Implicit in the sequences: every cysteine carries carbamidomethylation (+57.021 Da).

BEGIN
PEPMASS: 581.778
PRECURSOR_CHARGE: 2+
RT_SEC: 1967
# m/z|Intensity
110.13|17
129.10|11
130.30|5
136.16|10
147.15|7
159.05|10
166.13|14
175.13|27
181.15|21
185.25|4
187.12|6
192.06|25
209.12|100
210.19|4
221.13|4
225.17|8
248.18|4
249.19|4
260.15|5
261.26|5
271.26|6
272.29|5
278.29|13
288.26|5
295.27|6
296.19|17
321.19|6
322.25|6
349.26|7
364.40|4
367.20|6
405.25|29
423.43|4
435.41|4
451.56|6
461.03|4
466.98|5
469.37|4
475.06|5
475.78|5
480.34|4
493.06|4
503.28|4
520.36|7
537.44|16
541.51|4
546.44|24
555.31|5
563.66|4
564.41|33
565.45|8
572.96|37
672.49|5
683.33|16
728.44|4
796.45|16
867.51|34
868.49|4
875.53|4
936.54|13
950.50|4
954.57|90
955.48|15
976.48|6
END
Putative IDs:
  AHSALYDTER, very strong, 99%
Molecular formula: C49H75N15O18 | Calculated monoisotopic mass: 1161.5415 Da | Share of listed intensity explained: 66% | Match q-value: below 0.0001
Peak identities: y1 (175.13) | y3 (405.25) | y4 (520.36) | y5 (683.33) | y6 (796.45) | y7 (867.51) | y8 (954.57) | y9++ (546.44) | b2 (209.12) | b3 (296.19) | b4 (367.20) | b5 (480.34) | y4-NH3 (503.28) | y8-H2O (936.54) | y9-H2O++ (537.44) | b3-H2O (278.29) | b4-H2O (349.26) | a2 (181.15) | parent-H2O++ (572.96) | immonium H (110.13) | immonium Y (136.16) | y7 M+1 (868.49) | y8 M+1 (955.48)

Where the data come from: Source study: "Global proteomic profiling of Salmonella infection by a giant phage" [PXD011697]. Derived from Salmonella phage SPN3US. Recorded for this sample: material: cells; medium: M9CA medium with glucose. Proteolytic enzyme: trypsin. The spectra were recorded on Orbitrap Fusion Lumos. Low-resolution MS/MS; allow 0.5 m/z on fragment masses.